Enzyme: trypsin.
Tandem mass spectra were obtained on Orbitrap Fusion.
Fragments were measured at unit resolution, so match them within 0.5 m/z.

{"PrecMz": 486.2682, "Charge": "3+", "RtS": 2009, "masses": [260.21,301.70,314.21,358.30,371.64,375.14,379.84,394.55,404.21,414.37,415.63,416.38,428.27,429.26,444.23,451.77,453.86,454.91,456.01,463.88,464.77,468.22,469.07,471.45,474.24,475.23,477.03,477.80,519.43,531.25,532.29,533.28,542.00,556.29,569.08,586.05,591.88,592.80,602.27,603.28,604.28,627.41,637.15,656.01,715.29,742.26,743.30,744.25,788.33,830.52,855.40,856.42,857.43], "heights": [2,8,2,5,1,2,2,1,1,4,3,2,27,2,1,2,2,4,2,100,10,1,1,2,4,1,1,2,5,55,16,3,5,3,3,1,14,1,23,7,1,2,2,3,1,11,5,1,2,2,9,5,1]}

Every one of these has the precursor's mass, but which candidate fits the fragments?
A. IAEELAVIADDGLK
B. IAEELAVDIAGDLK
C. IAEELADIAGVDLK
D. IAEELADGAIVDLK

IAEELADIAGVDLK, option C.

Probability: 99%
Ions assigned:
ion	m/z
y6++	301.70
y7++	358.30
y3	375.14
y8++	415.63
b8++	428.27
b9++	463.88
y4	474.24
y4 13C	475.23
y5	531.25
y5 13C	532.29
b5	556.29
y6	602.27
y6 13C	603.28
b6	627.41
b13++	656.01
b7	742.26
b7 13C	743.30
b8	855.40
b8 13C	856.42